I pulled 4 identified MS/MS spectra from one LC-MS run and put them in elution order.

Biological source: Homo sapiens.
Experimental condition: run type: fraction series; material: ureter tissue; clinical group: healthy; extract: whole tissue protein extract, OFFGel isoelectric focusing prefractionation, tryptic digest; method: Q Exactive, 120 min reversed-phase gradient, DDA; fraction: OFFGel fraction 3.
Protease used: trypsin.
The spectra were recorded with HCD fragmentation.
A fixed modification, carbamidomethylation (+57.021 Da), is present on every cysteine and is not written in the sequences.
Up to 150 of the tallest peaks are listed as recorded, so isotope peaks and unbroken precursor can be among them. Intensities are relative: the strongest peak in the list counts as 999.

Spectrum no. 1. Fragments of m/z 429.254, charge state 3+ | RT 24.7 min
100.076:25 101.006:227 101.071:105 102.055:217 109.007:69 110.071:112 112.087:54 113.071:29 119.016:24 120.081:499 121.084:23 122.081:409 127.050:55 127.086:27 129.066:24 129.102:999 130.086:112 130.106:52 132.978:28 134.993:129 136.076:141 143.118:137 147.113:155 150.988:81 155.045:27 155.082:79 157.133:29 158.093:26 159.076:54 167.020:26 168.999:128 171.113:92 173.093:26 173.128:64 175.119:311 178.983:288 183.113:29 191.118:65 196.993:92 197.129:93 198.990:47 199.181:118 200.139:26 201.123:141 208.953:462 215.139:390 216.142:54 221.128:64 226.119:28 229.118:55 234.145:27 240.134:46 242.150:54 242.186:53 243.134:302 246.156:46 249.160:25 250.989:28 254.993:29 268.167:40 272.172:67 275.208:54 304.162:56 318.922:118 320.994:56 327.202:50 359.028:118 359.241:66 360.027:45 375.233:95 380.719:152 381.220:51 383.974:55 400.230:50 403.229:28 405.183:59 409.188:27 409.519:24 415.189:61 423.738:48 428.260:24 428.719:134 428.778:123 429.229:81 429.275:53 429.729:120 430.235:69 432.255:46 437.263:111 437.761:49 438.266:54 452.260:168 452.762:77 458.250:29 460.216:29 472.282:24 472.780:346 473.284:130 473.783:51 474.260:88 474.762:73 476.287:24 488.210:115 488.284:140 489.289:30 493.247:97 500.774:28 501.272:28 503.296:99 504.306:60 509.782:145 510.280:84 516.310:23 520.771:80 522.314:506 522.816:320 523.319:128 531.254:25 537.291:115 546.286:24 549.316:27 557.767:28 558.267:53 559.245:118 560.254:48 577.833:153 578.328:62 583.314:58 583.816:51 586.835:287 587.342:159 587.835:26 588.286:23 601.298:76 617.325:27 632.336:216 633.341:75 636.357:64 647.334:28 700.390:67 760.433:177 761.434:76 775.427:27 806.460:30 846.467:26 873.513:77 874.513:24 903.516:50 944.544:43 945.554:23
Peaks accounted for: y1 +R 175.12 | y2 +E 304.16 | y3 +K 432.26 | y4 +A 503.30 | y5 +E 632.34 | y6 +K 760.43 | y6 2+ 380.72 | y7 +L 873.51 | y7 2+ 437.26 | y8 +A 944.54 | y8 2+ 472.78 | y9 2+ +V 522.31 | y10 2+ +E 586.84 | b2 +LE 243.13 | y1-NH3 158.09 | y10-H2O 2+ 577.83 | a2 215.14 | immonium E 102.06 | immonium R-NH3 112.09 | a2 isotope 216.14 | y6 2+ isotope 381.22 | y7 2+ isotope 437.76 | y7 2+ 2nd isotope 438.27 | y8 2+ isotope 473.28 | y8 2+ 2nd isotope 473.78 | y9 2+ isotope 522.82 | y9 2+ 2nd isotope 523.32 | y10 2+ isotope 587.34 | y5 isotope 633.34 | y6 isotope 761.43 | y7 isotope 874.51 | y8 isotope 945.55
Best hit: LEVALKEAKER - 0.99
Modified residues: none; Species: Homo sapiens; Observed mass: 1284.740 Da

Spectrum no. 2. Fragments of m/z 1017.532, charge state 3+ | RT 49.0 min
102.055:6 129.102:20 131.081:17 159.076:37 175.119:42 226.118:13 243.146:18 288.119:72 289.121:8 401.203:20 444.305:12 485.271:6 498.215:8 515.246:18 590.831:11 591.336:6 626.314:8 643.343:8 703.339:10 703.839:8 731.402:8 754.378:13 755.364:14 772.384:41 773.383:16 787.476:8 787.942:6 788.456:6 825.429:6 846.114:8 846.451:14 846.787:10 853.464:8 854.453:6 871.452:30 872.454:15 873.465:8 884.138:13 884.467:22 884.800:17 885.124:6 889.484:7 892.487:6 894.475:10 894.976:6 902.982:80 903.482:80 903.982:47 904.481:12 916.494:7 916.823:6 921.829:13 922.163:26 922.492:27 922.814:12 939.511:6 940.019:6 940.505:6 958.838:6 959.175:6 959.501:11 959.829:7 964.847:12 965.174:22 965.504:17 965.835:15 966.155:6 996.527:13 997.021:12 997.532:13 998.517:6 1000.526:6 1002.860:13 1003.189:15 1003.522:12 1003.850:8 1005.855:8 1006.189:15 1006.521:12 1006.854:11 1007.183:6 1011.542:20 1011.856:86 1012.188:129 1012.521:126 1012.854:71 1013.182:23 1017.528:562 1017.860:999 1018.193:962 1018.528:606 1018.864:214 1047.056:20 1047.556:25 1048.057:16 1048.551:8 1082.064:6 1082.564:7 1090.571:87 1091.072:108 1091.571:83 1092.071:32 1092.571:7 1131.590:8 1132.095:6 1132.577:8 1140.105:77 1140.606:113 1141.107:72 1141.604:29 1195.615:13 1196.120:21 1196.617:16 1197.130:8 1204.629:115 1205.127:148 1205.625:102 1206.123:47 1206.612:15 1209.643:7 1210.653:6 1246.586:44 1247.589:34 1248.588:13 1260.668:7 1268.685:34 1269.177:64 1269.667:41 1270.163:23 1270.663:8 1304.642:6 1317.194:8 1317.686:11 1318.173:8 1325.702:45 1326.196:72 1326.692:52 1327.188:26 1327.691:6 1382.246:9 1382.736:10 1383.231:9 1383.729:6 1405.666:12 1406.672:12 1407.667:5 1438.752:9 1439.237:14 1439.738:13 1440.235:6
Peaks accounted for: y1 +R 175.12 | y3 +LR 444.31 | y6 +ITE 787.48 | y12 2+ 731.40 | y13 2+ +I 787.94 | y14 2+ +M 853.46 | y16 2+ +TA 939.51 | y17 2+ +N 996.53 | y18 2+ +T 1047.06 | y19 2+ +S 1090.57 | y20 2+ +V 1140.11 | y21 2+ +E 1204.63 | y22 2+ +K 1268.69 | y23 2+ +N 1325.70 | y24 2+ +L 1382.25 | y24 3+ 921.83 | y25 3+ +E 964.85 | b2 +SA 159.08 | b3 +E 288.12 | b4 +L 401.20 | b5 +N 515.25 | b6 +K 643.34 | b7 +E 772.38 | b8 +V 871.45 | b21 2+ 1132.58 | b26 2+ 1438.75 | y8-NH3 1000.53 | y19-NH3 2+ 1082.06 | y20-NH3 2+ 1131.59 | y21-H2O 2+ 1195.62 | y21-NH3 2+ 1196.12 | y23-NH3 2+ 1317.19 | b5-NH3 498.22 | b6-NH3 626.31 | b7-H2O 754.38 | b7-NH3 755.36 | a2 131.08 | precursor-H2O 3+ 1011.54 | precursor-NH3 3+ 1011.86 | precursor 3+ 1017.53 | internal NK 243.15 | internal ELNK 485.27 | immonium E 102.06 | b3 isotope 289.12 | b7 isotope 773.38 | b8 isotope 872.45 | y24 3+ isotope 922.16 | y24 3+ 2nd isotope 922.49 | y16 2+ isotope 940.02 | y25 3+ isotope 965.17 | y25 3+ 2nd isotope 965.50 | y25 3+ 3rd isotope 965.84 | y17 2+ isotope 997.02 | precursor-NH3 3+ isotope 1012.19 | precursor-NH3 3+ 2nd isotope 1012.52 | precursor-NH3 3+ 3rd isotope 1012.85 | precursor 3+ isotope 1017.86 | precursor 3+ 2nd isotope 1018.19 | precursor 3+ 3rd isotope 1018.53 | y18 2+ isotope 1047.56 | y18 2+ 2nd isotope 1048.06 | y18 2+ 3rd isotope 1048.55 | y19-NH3 2+ isotope 1082.56 | y19 2+ isotope 1091.07 | y19 2+ 2nd isotope 1091.57 | y19 2+ 3rd isotope 1092.07 | y20-NH3 2+ isotope 1132.10 | y20 2+ isotope 1140.61 | y20 2+ 2nd isotope 1141.11 | y20 2+ 3rd isotope 1141.60 | y21-NH3 2+ isotope 1196.62 | y21 2+ isotope 1205.13 | y21 2+ 2nd isotope 1205.63 | y21 2+ 3rd isotope 1206.12 | y22 2+ isotope 1269.18 | y23-NH3 2+ isotope 1317.69 | y23 2+ isotope 1326.20 | y23 2+ 2nd isotope 1326.69 | y23 2+ 3rd isotope 1327.19
Best hit: SAELNKEVSTNTAMIQTSKTEITELRR - 0.99
Modified residues: none; Species: Homo sapiens; Observed mass: 3049.574 Da

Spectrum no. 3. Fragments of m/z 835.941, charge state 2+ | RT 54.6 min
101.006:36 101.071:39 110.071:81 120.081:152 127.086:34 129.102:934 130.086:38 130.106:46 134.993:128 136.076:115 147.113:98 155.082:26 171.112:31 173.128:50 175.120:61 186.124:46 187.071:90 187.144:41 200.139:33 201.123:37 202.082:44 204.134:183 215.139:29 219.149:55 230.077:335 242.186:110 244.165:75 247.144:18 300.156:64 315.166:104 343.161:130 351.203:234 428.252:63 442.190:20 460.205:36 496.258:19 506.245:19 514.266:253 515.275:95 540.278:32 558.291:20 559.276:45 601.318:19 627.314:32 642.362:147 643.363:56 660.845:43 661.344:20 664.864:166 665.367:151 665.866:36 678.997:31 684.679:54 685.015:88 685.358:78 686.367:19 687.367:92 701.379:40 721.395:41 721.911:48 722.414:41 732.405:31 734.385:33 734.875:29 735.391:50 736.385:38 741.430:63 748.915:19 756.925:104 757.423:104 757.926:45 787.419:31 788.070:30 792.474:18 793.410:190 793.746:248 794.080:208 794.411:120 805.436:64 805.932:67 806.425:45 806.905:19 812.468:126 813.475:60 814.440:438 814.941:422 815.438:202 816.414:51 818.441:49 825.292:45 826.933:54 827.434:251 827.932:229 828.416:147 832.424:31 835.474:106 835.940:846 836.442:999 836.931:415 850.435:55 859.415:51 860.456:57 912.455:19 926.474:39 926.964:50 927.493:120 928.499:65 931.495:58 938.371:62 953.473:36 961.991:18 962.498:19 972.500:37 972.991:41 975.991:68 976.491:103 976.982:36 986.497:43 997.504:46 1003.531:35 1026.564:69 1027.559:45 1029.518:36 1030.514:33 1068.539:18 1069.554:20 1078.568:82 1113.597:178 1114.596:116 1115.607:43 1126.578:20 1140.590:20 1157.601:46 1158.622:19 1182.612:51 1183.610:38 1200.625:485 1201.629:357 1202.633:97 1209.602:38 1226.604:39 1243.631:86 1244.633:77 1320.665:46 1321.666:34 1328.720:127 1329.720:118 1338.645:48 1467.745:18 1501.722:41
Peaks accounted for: y1 +K 147.11 | y2 +G 204.13 | y3 +F 351.20 | y4 +Y 514.27 | y5 +K 642.36 | y6 +V 741.43 | y7 +A 812.47 | y8 +D 927.49 | y9 +V 1026.56 | y10 +S 1113.60 | y11 +S 1200.63 | y12 +K 1328.72 | y12 2+ 664.86 | y14 2+ +AL 756.93 | b2 +(carb)-DA 230.08 | b3 +L 343.16 | b5 +KS 558.29 | b8 +SVD 859.42 | b10 +AV 1029.52 | b12 2+ +KY 660.85 | b13 +F 1467.75 | y1-H2O 129.10 | y1-NH3 130.09 | y2-H2O 186.12 | y4-H2O 496.26 | y11-H2O 1182.61 | b5-H2O 540.28 | b6-H2O 627.31 | b11-NH3 1140.59 | a2 202.08 | a3 315.17 | precursor-H2O 2+ 826.93 | precursor-NH3 2+ 827.43 | precursor 2+ 835.94 | internal AV 171.11 | internal DA 187.07 | internal LK 242.19 | immonium F 120.08 | immonium Y 136.08 | y1-H2O isotope 130.11 | y5 isotope 643.36 | b12 2+ isotope 661.34 | y12 2+ isotope 665.37 | y12 2+ 2nd isotope 665.87 | y14 2+ isotope 757.42 | y14 2+ 2nd isotope 757.93 | y7 isotope 813.48 | precursor-NH3 2+ isotope 827.93 | precursor 2+ isotope 836.44 | y8 isotope 928.50 | y9 isotope 1027.56 | b10 isotope 1030.51 | y10 isotope 1114.60 | y10 2nd isotope 1115.61 | y11-H2O isotope 1183.61 | y11 isotope 1201.63 | y11 2nd isotope 1202.63 | y12 isotope 1329.72
Best hit: (carb)-DALKSSVDAVKYFGK - 0.99
Modified residues: carbamylation on the N-terminus; Species: Homo sapiens; Observed mass: 1669.867 Da

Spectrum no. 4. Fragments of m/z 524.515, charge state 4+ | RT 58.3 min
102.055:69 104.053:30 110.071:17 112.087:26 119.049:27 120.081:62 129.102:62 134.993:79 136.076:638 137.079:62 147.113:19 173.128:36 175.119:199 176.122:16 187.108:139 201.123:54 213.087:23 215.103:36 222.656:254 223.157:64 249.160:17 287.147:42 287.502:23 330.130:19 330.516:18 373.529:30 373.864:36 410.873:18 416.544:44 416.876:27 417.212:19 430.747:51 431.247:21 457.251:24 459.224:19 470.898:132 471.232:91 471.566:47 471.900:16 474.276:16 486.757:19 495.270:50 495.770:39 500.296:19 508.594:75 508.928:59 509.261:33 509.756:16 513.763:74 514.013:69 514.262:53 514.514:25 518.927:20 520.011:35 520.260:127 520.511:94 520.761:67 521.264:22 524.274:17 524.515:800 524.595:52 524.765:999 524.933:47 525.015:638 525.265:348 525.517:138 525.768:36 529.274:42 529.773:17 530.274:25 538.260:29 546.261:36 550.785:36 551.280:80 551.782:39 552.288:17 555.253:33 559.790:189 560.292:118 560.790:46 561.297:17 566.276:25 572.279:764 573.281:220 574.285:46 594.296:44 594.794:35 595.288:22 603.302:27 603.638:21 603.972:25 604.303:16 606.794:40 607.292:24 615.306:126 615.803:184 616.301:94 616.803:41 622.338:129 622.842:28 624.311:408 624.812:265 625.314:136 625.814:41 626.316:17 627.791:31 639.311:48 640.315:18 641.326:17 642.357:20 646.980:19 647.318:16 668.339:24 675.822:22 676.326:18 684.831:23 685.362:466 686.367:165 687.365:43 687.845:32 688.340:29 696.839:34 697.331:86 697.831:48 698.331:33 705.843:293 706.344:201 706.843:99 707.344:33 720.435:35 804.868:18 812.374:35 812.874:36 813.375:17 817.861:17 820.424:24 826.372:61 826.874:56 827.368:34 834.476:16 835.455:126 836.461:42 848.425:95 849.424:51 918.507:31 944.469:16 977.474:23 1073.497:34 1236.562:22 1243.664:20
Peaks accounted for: y1 +R 175.12 | y3 2+ +LR 222.66 | y6 2+ +MRE 430.75 | y6 3+ 287.50 | y7 2+ +E 495.27 | y7 3+ 330.52 | y8 2+ +E 559.79 | y8 3+ 373.53 | y9 2+ +E 624.31 | y9 3+ 416.54 | y10 2+ +Y 705.84 | y10 3+ 470.90 | y11 3+ +L 508.59 | b2 +(carb)-SR 287.15 | b4 +LG 457.25 | b5 +D 572.28 | b6 +L 685.36 | b7 +Y 848.43 | b8 +E 977.47 | b13 2+ 826.37 | y7-NH3 2+ 486.76 | y8-H2O 2+ 550.79 | y8-NH3 2+ 551.28 | y9-H2O 2+ 615.31 | y9-NH3 2+ 615.80 | y10-H2O 2+ 696.84 | y10-NH3 2+ 697.33 | b5-NH3 555.25 | b6-NH3 668.34 | b13-NH3 2+ 817.86 | precursor-H2O 4+ 520.01 | precursor-NH3 4+ 520.26 | precursor 4+ 524.52 | internal MREL 530.27 | immonium E 102.06 | immonium M 104.05 | immonium R-NH3 112.09 | immonium Y 136.08 | immonium Y isotope 137.08 | y1 isotope 176.12 | y3 2+ isotope 223.16 | y8 3+ isotope 373.86 | y9 3+ isotope 416.88 | y9 3+ 2nd isotope 417.21 | y6 2+ isotope 431.25 | y10 3+ isotope 471.23 | y10 3+ 2nd isotope 471.57 | y10 3+ 3rd isotope 471.90 | y7 2+ isotope 495.77 | y11 3+ isotope 508.93 | y11 3+ 2nd isotope 509.26 | precursor-NH3 4+ isotope 520.51 | precursor-NH3 4+ 2nd isotope 520.76 | precursor 4+ isotope 524.77 | precursor 4+ 2nd isotope 525.02 | precursor 4+ 3rd isotope 525.27 | y8-NH3 2+ isotope 551.78 | y8-NH3 2+ 2nd isotope 552.29 | y8 2+ isotope 560.29 | y8 2+ 2nd isotope 560.79 | y8 2+ 3rd isotope 561.30 | b5 isotope 573.28 | b5 2nd isotope 574.29 | y9-NH3 2+ isotope 616.30 | y9-NH3 2+ 2nd isotope 616.80 | y9 2+ isotope 624.81 | y9 2+ 2nd isotope 625.31 | y9 2+ 3rd isotope 625.81 | b6 isotope 686.37 | b6 2nd isotope 687.37 | y10-NH3 2+ isotope 697.83 | y10-NH3 2+ 2nd isotope 698.33 | y10 2+ isotope 706.34 | y10 2+ 2nd isotope 706.84 | y10 2+ 3rd isotope 707.34 | b13 2+ isotope 826.87 | b7 isotope 849.42
Best hit: (carb)-SRLGDLYEEEMRELRR - 0.99
Modified residues: carbamylation on the N-terminus; Species: Homo sapiens; Observed mass: 2094.031 Da